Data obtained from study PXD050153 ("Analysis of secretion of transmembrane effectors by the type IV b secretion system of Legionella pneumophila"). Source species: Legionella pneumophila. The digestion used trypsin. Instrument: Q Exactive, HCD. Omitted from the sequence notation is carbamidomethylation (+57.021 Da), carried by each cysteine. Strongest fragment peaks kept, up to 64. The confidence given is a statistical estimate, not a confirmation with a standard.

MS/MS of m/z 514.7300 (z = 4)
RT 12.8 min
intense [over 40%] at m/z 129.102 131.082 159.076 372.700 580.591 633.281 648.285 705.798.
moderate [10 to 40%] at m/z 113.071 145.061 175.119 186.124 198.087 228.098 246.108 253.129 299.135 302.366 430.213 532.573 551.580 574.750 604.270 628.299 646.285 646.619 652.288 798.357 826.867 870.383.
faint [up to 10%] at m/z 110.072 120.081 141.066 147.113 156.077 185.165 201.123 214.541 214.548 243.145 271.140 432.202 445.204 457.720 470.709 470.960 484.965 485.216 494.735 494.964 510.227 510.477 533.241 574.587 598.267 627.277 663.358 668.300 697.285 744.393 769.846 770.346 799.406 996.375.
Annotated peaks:
- imm(F), 120.081
- a2, 131.082
- b2-H2O, 141.066
- int(GS), 145.061
- b2, 159.076
- y1, 175.119
- int(GK), 186.124
- b3-H2O, 228.098
- int(GGK), 243.145
- b3, 246.108
- b4-H2O, 299.135
- y6^2, 372.700
- y7^2, 430.213
- y3, 432.202
- y8^2, 494.735
- precursor-H2O^4, 510.227
- precursor-NH3^4, 510.477
- y13^3, 532.573
- y14^3, 551.580
- b17^3, 574.587
- y9^2, 574.750
- y15^3, 580.591
- y16^3, 604.270
- b8-H2O, 628.299
- y17^3, 633.281
- y10^2, 648.285
- y18^3, 652.288
- b14-H2O^2, 697.285
- y11^2, 705.798
- y6, 744.393
- y12^2, 769.846
- y12^2 isotope, 770.346
- y13^2, 798.357
- y14^2, 826.867
- y15^2, 870.383
Top hit: TGSASGGKDFCEDVGRPCR 99%
PTMs: only the fixed ones
Matched intensity: 78%
Bonds covered: 16 of 18
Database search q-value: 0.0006